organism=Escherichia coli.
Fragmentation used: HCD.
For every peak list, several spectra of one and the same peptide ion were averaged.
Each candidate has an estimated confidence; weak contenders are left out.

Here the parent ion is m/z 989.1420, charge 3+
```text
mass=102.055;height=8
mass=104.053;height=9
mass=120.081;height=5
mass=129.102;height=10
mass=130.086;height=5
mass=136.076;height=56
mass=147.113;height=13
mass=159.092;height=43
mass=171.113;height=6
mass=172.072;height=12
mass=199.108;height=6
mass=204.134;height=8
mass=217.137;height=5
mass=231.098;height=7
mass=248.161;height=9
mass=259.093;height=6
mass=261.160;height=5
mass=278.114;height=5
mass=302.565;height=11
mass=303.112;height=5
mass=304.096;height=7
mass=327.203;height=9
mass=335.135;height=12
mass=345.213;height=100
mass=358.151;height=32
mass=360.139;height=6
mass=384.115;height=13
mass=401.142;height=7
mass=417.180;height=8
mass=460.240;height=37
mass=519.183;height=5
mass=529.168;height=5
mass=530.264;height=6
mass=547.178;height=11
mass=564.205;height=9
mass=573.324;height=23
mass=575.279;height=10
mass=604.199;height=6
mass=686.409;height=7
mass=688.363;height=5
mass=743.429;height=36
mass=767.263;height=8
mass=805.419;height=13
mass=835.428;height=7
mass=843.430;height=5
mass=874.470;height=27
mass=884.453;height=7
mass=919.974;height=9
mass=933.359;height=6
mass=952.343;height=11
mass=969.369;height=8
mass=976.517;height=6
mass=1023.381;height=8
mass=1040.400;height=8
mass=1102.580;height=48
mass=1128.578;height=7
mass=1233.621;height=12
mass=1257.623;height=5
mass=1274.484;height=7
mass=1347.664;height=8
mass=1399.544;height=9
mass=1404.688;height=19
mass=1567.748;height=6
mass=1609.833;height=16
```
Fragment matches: 147.113 y1 +K; 204.134 y2 +G; 575.279 y7; 688.363 y8 +I; 835.428 y9 +F; 1128.578 y12 +HGV; 1257.623 y13 +E; 1609.833 y17; 805.419 y17²⁺; 884.453 y19²⁺ +SA; 919.974 y20²⁺ +A; 976.517 y21²⁺ +L; 172.072 b2 +NG; 358.151 b3 +W; 129.102 y1-H2O; 130.086 y1-NH3; 102.055 imm. E; 120.081 imm. F; 136.076 imm. Y; 159.092 imm. W
Putative IDs:
1. NGWYSENYLASAPAALEHGVFIGAAGDGK 90%
Mods: none
Calculated monoisotopic mass: 2964.4042 Da
Explained intensity: 33%
Backbone bonds with an ion: 13 of 28
Source protein: Quinone oxidoreductase 2 (qorB, P39315)
Species: Escherichia coli
Stretches of unproven order: N1-G2, Y4-Y8, S11-A12, P13-L16, H18-V20, G23-D27